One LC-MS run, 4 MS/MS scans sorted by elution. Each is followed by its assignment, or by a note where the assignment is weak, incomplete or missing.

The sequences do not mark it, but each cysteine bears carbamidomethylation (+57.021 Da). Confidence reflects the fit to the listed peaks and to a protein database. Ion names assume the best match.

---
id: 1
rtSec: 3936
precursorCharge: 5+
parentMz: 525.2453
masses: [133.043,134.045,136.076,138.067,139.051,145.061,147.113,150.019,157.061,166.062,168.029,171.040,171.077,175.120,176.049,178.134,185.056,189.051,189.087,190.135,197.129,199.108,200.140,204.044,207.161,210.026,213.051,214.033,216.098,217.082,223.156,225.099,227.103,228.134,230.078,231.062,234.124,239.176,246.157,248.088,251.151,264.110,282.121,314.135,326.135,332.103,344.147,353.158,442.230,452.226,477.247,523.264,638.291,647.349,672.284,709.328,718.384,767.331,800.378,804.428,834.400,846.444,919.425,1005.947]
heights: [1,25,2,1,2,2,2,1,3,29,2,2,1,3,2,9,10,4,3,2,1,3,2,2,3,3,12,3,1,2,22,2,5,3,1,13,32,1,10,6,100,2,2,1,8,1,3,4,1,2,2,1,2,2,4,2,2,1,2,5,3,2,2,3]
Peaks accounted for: y(1)+ +D (134.045), y(2)+ +N (248.088), b(2)+ +LH (251.151), b(4)+ +PE (477.247), y(2)-H2O+ (230.078), y(2)-NH3+ (231.062), y(3)-NH3+ (344.147), a(2)+ (223.156), int(GS) (145.061), int(ES-CO) (189.087), int(PE-CO) (199.108), int(LN-CO) (200.140), int(SGA) (216.098), int(ES) (217.082), int(HS) (225.099), int(PE) (227.103), int(LN) (228.134), int(HGS-H2O) (264.110), int(HGS) (282.121), int(PES) (314.135), int(HSGA) (353.158), int(PESK) (442.230), int(PESKDD) (672.284), imm Y (136.076)
Sequence: LHPESKDDKHGSYEDAVHSGALND isolated at M+1 60%

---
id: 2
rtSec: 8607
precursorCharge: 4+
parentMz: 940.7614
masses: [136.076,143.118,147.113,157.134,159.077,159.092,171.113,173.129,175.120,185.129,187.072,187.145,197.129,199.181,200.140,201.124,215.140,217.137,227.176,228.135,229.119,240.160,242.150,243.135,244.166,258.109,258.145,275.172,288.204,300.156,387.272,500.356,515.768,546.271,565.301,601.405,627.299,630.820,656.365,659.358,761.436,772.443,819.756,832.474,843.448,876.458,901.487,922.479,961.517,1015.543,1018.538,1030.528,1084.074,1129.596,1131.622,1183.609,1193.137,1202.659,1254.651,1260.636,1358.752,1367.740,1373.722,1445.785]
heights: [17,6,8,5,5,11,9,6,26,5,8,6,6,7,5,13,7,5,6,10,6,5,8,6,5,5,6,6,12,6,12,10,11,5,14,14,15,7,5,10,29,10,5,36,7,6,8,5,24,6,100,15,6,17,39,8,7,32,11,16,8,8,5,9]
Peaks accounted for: y(1)+ +R (175.120), y(2)+ +L (288.204), y(3)+ +V (387.272), y(4)+ +I (500.356), y(5)+ +T (601.405), y(6)+ +C (761.436), y(7)+ +A (832.474), y(8)+ +E (961.517), y(9)+ +G (1018.538), y(10)+ +L (1131.622), y(11)+ +A (1202.659), y(13)+ +GV (1358.752), y(14)+ +S (1445.785), y(22)++ (1193.137), b(2)+ +LG (171.113), b(3)+ +S (258.145), b(5)+ +CK (546.271), b(6)+ +L (659.358), b(7)+ +I (772.443), b(8)+ +E (901.487), b(9)+ +E (1030.528), b(9)++ (515.768), b(10)+ +V (1129.596), b(10)++ (565.301), b(11)+ +M (1260.636), b(11)++ (630.820), b(12)+ +I (1373.722), b(22)+++ (819.756), b(24)+++ +VA (876.458), a(2)+ (143.118), int(AL-CO) (157.134), int(GE-CO) (159.077), int(AL) (185.129), int(GE) (187.072), int(TI-CO) (187.145), int(TI-H2O) (197.129), int(LI-CO) (199.181), int(EV-CO) (201.124), int(TI) (215.140), int(LI) (227.176), int(GVA) (228.135), int(EV) (229.119), int(ALG) (242.150), int(IE) (243.135), int(GEA) (258.109), int(IGE) (300.156)
Sequence: LGSCKLIEEVMIGEDKLIHFSGVALGEACTIVLR isolated at M+2 90%
Modified residues: only the fixed ones; Elemental formula: C165H277N43O50S3; Bond coverage: 24 of 33; Order taken from the database: L1-G2, C4-K5, G13-F20

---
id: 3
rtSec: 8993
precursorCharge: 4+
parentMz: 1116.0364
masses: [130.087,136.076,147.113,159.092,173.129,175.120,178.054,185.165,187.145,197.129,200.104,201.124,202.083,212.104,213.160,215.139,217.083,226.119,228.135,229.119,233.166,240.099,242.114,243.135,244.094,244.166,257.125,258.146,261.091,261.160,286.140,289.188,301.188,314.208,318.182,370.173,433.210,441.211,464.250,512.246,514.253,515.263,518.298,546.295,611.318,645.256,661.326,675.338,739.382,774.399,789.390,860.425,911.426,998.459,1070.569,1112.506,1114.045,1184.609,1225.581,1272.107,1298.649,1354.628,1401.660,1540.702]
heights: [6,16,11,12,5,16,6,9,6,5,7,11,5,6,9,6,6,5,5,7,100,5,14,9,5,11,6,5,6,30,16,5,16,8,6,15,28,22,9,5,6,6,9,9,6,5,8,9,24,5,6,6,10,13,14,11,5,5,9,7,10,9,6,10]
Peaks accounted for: y(1)+ +K (147.113), y(2)+ +P (244.166), y(3)+ +G (301.188), y(4)+ +Y (464.250), y(5)+ +F (611.318), y(7)+ +GA (739.382), y(9)+ +GD (911.426), y(10)+ +S (998.459), y(11)+ +N (1112.506), y(12)+ +L (1225.581), y(13)+ +E (1354.628), y(14)+ +W (1540.702), b(2)+ +FL (261.160), b(3)+ +G (318.182), b(4)+ +D (433.210), b(5)+ +I (546.295), b(6)+ +E (675.338), b(7)+ +V (774.399), y(1)-NH3+ (130.087), a(2)+ (233.166), a(5)+ (518.298), int(SL-CO) (173.129), int(QA) (200.104), int(SL) (201.124), int(NS) (202.083), int(IE-CO) (215.139), int(LN) (228.135), int(DI) (229.119), int(IE) (243.135), int(DQ) (244.094), int(EK) (258.146), int(LGD) (286.140), imm Y (136.076), imm W (159.092)
Sequence: FLGDIEVWDQAEKQLENSLNEFGEKWELNSGDGAFYGPK isolated at M+1 70%; or FLGDIEVWDQAEKQLEN[+0.9840]SLNEFGEKWELNSGDGAFYGPK 10%; or FLGDIEVWDQAEKQLENSLN[+0.9840]EFGEKWELNSGDGAFYGPK 10%
The 1 Da shift has two readings: isotope or deamidation.

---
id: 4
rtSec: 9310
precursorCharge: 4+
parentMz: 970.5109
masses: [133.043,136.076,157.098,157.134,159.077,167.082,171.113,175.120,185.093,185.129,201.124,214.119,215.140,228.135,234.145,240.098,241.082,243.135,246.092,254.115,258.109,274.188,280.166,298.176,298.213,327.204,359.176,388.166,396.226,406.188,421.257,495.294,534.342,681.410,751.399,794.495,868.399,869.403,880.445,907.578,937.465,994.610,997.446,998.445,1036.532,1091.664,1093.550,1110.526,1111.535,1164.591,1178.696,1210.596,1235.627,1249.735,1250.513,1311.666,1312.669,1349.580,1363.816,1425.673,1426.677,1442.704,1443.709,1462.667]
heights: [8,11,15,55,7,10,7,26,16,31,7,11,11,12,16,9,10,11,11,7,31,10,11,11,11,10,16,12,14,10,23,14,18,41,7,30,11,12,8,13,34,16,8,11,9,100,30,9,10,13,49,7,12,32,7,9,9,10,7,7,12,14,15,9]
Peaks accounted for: y(1)+ +R (175.120), y(2)+ +V (274.188), y(3)+ +F (421.257), y(4)+ +I (534.342), y(5)+ +F (681.410), y(6)+ +L (794.495), y(7)+ +L (907.578), y(8)+ +S (994.610), y(9)+ +P (1091.664), y(10)+ +S (1178.696), y(11)+ +A (1249.735), b(2)+ +AI (185.129), b(3)+ +I (298.213), b(11)+ (1311.666), b(12)+ +M (1442.704), b(12)-NH3+ (1425.673), a(2)+ (157.134), int(SP-CO) (157.098), int(AS) (159.077), int(SP-H2O) (167.082), int(AV) (171.113), int(SP) (185.093), int(SL) (201.124), int(IE-CO) (215.140), int(LN) (228.135), int(QE-H2O) (240.098), int(IE) (243.135), int(QE) (258.109), int(PSL-H2O) (280.166), int(PSL) (298.176), int(VQC) (388.166), imm C(cam) (133.043), imm Y (136.076), b(11)+ M+1 (1312.669), b(12)-NH3+ M+1 (1426.677), b(12)+ M+1 (1443.709)
Sequence: AIIEEYLHLNDMKEAVQCVQELASPSLLFIFVR isolated at M+3 80%; or AIIEEYLHLNDMKEAVQ[+0.9840]CVQELASPSLLFIFVR isolated at M+2 5%; or AIIEEYLHLNDMKEAVQCVQ[+0.9840]ELASPSLLFIFVR isolated at M+2 5%
The 1 Da shift has two readings: isotope or deamidation.

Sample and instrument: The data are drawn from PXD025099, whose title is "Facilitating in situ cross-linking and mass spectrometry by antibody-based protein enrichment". Material from Homo sapiens was analysed. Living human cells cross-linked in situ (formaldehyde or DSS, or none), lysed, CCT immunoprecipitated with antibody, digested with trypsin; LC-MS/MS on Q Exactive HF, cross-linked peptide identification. The sample: material: cells; treatment: in situ cross-linking with DSS; extract: anti-CCT antibody immunoprecipitation. Proteins were cut into peptides with trypsin. Instrument: Q Exactive HF; fragmentation: HCD.